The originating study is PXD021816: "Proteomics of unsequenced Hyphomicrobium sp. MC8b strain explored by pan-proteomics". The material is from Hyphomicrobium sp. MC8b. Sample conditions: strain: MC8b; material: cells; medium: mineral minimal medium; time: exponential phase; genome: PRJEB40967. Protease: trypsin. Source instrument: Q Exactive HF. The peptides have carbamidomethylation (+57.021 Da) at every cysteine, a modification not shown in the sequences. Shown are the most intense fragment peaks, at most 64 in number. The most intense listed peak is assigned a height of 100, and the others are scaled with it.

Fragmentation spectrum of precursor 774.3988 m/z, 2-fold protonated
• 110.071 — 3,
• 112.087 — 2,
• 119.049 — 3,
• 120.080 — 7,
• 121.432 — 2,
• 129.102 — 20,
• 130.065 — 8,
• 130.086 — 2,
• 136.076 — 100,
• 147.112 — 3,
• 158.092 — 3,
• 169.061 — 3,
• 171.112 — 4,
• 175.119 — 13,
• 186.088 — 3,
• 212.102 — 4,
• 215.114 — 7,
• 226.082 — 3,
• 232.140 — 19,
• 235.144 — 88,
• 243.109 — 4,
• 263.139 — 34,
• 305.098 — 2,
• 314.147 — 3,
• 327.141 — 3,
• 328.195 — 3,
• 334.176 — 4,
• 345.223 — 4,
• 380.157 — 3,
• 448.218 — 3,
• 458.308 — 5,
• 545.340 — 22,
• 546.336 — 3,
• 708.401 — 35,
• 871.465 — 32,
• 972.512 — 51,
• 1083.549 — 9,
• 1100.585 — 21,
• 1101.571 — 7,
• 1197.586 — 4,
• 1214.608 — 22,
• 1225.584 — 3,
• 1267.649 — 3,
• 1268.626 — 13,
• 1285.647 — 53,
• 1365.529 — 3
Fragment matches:
112.087,imm R-NH3
136.076,imm Y
158.092,y1-NH3
171.112,internal-VA
175.119,y1
186.088,internal-AN
215.114,y2-NH3
232.140,y2
235.144,a2
243.109,internal-NQ
263.139,b2
314.147,internal-ANQ
328.195,y3-NH3
334.176,b3
345.223,y3
448.218,b4
458.308,y4
545.340,y5
708.401,y6
871.465,y7
972.512,y8
1083.549,y9-NH3
1197.586,y10-NH3
1214.608,y10
1267.649,y11-H2O
1268.626,y11-NH3
1285.647,y11
Candidate peptides:
1) YVANQTYYSLIGR | 50%
2) YVANQTYYSLLGR | 50%
Leucine and isoleucine cannot be told apart here.